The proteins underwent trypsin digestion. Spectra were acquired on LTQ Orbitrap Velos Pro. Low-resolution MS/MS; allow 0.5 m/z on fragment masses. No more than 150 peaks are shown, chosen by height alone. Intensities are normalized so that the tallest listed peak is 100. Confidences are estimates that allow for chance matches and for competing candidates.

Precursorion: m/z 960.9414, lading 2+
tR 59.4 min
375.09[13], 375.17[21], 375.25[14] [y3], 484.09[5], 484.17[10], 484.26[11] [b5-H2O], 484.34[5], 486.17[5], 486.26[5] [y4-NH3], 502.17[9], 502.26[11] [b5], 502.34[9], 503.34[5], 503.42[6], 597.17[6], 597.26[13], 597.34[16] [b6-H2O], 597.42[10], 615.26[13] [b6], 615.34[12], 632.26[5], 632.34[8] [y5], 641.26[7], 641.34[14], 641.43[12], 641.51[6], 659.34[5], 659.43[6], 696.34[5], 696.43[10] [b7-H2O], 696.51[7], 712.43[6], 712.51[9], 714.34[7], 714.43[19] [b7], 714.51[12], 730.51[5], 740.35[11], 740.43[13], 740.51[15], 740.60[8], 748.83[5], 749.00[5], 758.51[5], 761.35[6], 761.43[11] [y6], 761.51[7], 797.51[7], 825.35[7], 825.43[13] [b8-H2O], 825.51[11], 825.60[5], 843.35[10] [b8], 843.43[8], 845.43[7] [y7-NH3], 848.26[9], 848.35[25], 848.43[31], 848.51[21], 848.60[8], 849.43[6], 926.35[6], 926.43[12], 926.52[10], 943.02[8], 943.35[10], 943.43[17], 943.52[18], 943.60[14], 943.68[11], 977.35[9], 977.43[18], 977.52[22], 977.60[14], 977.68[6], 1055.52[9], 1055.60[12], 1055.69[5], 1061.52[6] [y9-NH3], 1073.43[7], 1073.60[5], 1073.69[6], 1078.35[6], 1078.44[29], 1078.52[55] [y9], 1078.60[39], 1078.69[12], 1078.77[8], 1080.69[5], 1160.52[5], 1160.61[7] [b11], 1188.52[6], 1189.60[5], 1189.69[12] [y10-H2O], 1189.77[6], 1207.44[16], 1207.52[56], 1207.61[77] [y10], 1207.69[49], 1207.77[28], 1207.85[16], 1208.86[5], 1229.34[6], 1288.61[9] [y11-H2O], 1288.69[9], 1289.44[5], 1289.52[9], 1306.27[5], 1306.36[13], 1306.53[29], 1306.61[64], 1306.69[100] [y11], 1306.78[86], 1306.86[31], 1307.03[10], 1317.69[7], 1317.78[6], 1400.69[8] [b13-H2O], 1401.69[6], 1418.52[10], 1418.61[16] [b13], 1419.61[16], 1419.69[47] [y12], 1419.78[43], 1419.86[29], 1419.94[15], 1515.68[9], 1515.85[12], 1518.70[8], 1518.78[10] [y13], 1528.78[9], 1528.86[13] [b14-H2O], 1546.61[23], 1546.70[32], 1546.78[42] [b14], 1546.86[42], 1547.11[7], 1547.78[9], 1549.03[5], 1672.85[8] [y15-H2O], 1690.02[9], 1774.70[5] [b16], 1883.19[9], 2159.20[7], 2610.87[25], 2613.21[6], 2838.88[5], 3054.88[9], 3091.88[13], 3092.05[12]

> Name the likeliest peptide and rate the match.
* TEGDVIVESETEEQPMK [99%]